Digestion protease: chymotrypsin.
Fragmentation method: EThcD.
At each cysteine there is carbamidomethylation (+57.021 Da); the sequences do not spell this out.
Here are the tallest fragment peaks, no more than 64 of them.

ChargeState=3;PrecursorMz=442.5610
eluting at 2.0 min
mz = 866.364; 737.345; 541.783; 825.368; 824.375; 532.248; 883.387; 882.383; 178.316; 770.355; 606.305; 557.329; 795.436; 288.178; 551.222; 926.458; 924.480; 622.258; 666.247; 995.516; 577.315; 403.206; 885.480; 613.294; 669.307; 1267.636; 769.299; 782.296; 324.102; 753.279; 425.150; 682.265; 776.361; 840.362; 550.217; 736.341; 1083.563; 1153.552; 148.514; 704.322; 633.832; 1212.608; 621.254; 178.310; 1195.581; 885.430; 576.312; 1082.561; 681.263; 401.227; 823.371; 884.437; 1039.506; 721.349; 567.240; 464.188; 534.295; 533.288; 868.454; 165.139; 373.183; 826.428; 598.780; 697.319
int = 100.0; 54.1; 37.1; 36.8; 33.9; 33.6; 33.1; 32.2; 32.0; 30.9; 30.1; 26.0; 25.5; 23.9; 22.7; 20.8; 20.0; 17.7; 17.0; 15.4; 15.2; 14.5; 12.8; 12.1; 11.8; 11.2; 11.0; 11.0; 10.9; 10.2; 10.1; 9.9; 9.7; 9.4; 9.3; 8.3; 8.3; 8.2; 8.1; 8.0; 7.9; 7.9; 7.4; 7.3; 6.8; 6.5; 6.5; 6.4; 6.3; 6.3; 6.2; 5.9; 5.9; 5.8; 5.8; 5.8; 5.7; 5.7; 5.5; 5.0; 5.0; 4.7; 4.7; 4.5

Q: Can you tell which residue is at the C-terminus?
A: Leucine or isoleucine (L/I).

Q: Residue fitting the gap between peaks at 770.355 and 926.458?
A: The observed gap, 156.103, agrees with the residue mass of arginine (R), 156.101.

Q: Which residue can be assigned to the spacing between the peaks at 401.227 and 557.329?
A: Taking the difference yields 156.102, in agreement with arginine (R), residue mass 156.101.

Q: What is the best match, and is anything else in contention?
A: RNDEHTRREL (near certain)

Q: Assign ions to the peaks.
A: z3 = 401.23, z4 = 557.33, z6 = 795.44, z7 = 924.48, z8 = 1039.51, z9 = 1153.55, c2 = 288.18, c3 = 403.21, c4 = 532.25, c5 = 669.31, c6 = 770.36, c7 = 926.46, c8 = 1082.56, c8(2+) = 541.78, c9(2+) = 606.31, c8 M+1 = 1083.56